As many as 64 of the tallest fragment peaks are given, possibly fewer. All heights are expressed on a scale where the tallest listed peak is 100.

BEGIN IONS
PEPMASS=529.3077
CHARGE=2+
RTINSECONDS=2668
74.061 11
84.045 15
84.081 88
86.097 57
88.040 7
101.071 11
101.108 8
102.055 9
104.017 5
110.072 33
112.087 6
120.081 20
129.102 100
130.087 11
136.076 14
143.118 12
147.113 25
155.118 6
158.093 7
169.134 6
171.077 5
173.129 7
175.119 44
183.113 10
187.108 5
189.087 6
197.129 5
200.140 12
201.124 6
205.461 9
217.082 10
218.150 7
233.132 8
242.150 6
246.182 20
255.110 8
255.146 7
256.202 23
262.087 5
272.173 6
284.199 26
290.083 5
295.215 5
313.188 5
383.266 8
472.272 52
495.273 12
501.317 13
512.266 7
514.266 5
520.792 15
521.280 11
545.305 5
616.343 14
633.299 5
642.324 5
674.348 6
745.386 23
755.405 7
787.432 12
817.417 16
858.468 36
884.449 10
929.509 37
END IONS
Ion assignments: E-H2O immonium (84.045), K-NH3 immonium (84.081), L/I immonium (86.097), D immonium (88.040), Q immonium (101.071), a1 (101.108), E immonium (102.055), R-NH3 immonium (112.087), y1-NH3 (158.093), y1 (175.119), b2-NH3 (183.113), b2 (200.140), b3-H2O (295.215), y4 (501.317), precursor-NH3^2 (520.792), y5 (616.343), y6 (745.386), y7 (858.468), y8 (929.509)
Likeliest peptide: KALEDVVQR (confidence 99%)
Precursor error: +7.6 ppm | Backbone bonds with an ion: 6 of 8 | Protein match: Zinc finger protein 638 (ZNF638, Q14966) | Observed mass: 1056.601 Da | Residues whose order the peaks leave open: V6-Q8

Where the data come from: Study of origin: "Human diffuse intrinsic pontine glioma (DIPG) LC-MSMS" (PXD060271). This one is from Homo sapiens. Recorded for this sample: material: cells; extract: anti-Flag immunoprecipitation. The proteins underwent trypsin digestion. Spectra from Q Exactive HF, fragmentation method HCD.